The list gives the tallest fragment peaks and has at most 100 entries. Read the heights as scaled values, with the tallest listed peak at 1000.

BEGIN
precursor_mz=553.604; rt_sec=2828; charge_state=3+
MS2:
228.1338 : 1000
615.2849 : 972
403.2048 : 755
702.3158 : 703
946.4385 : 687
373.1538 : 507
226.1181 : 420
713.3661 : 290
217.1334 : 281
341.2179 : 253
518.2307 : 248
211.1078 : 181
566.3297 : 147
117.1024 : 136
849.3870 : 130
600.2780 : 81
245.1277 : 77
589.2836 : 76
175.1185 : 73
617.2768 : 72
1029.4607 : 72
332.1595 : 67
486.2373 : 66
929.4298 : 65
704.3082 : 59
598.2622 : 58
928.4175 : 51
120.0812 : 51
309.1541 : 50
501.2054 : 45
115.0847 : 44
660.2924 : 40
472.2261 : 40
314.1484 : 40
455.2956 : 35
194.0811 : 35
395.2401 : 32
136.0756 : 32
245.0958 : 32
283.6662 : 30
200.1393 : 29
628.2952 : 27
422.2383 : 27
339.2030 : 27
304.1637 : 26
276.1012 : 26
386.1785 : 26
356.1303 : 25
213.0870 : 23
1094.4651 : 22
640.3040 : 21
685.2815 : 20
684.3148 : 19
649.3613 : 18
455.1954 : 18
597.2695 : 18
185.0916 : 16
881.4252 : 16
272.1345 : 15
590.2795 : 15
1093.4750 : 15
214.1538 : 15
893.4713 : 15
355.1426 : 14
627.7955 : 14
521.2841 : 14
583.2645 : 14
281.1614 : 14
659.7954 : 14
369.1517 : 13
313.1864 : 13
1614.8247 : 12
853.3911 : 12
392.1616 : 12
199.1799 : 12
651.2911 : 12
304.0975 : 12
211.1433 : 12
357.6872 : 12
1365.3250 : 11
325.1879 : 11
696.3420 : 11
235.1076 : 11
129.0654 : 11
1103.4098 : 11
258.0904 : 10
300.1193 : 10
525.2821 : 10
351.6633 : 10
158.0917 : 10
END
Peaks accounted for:
F immonium	120.0812
y1-17	158.0917
y1	175.1185
SP internal	185.0916
a2	200.1393
b2-17	211.1078
IP internal	211.1433
PD internal	213.0870
PF-28 internal	217.1334
PQ internal	226.1181
b2	228.1338
FS internal	235.1076
M[Oxidation]P internal	245.0958
PF internal	245.1277
y2-17	272.1345
QM[Oxidation] internal	276.1012
SPD internal	300.1193
PFS-18 internal	314.1484
PFS internal	332.1595
QIP internal	339.2030
b3	341.2179
y7^2+	351.6633
PQM[Oxidation] internal	373.1538
y4-17	386.1785
M[Oxidation]PF internal	392.1616
y4	403.2048
IPQM[Oxidation] internal	486.2373
y5-17	501.2054
y5	518.2307
b5	566.3297
y6-18	597.2695
y6-17	598.2622
y6	615.2849
PQM[Oxidation]PF internal	617.2768
y12-64^2+	627.7955
y12^2+	659.7954
b6-17	696.3420
y7	702.3158
PQM[Oxidation]PFS internal	704.3082
b6	713.3661
y8	849.3870
y9	946.4385
y10	1093.4750
Match: VQIPQM[Oxidation]PFSPDGGNR
Probability: 99%
Lower-ranked matches: n/a
Modifications: oxidation on M6 | Formula: C71H111N21O23S | Calculated monoisotopic mass: 1657.7882 Da | Intensity explained: 85% | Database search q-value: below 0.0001 | Neutral mass: 1657.790 Da

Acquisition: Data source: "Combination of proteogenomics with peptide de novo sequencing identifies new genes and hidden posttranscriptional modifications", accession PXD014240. Sample organism: Sordaria macrospora. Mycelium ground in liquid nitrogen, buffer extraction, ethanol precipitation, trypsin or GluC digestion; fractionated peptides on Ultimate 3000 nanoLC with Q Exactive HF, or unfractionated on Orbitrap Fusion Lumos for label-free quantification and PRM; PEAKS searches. The sample: strain: R19027 (wild type); genotype: wild type; genome: PRJNA391581; material: mycelium; time: 7 days; medium: BMM liquid medium; method: trypsin digestion, pH 8. The enzyme used for digestion was trypsin.